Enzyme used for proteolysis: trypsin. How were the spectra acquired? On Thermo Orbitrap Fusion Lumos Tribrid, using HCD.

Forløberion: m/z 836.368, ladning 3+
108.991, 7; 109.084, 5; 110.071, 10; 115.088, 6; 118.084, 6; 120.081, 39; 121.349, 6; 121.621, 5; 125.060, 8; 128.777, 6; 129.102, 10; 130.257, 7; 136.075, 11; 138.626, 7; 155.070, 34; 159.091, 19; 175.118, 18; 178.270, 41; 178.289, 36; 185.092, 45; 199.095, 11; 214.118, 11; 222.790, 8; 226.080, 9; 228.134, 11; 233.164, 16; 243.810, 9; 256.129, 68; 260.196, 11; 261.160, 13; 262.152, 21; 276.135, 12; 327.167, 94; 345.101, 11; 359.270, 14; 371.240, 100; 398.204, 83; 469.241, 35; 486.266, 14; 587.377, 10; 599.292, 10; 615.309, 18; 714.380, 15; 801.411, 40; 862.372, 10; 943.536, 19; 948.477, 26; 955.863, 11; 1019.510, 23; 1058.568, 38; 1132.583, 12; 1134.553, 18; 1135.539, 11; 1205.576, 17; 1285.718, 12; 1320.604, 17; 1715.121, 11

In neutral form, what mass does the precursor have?
Multiplying (m/z − 1.00728) by 3 gives a neutral mass of 2506.082 Da.

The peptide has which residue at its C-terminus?
R = arginine.

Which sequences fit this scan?
  [Acetyl]-AAAAAAAGDSDSWDADAFSVEDPVR: confident

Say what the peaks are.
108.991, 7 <?>; 109.084, 5 <?>; 110.071, 10 <?>; 115.088, 6 <?>; 118.084, 6 <?>; 120.081, 39 <F immonium>; 121.349, 6 <?>; 121.621, 5 <?>; 125.060, 8 <?>; 128.777, 6 <?>; 129.102, 10 <?>; 130.257, 7 <?>; 136.075, 11 <?>; 138.626, 7 <?>; 155.070, 34 <?>; 159.091, 19 <W immonium>; 175.118, 18 <y1>; 178.270, 41 <?>; 178.289, 36 <?>; 185.092, 45 <b2>; 199.095, 11 <?>; 214.118, 11 <AAA internal>; 222.790, 8 <?>; 226.080, 9 <?>; 228.134, 11 <a3>; 233.164, 16 <?>; 243.810, 9 <?>; 256.129, 68 <b3>; 260.196, 11 <?>; 261.160, 13 <?>; 262.152, 21 <?>; 276.135, 12 <?>; 327.167, 94 <b4>; 345.101, 11 <?>; 359.270, 14 <?>; 371.240, 100 <y3>; 398.204, 83 <b5>; 469.241, 35 <b6>; 486.266, 14 <y4>; 587.377, 10 <?>; 599.292, 10 <?>; 615.309, 18 <y5>; 714.380, 15 <y6>; 801.411, 40 <y7>; 862.372, 10 <?>; 943.536, 19 <?>; 948.477, 26 <y8>; 955.863, 11 <?>; 1019.510, 23 <y9>; 1058.568, 38 <?>; 1132.583, 12 <?>; 1134.553, 18 <y10>; 1135.539, 11 <?>; 1205.576, 17 <y11>; 1285.718, 12 <?>; 1320.604, 17 <y12>; 1715.121, 11 <?>

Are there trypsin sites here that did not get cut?
No.

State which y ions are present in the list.
y1, y3, y4, y5, y6, y7, y8, y9, y10, y11 and y12.

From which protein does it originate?
Eukaryotic translation initiation factor 3 subunit J (EIF3J, O75822), residues 2 to 26.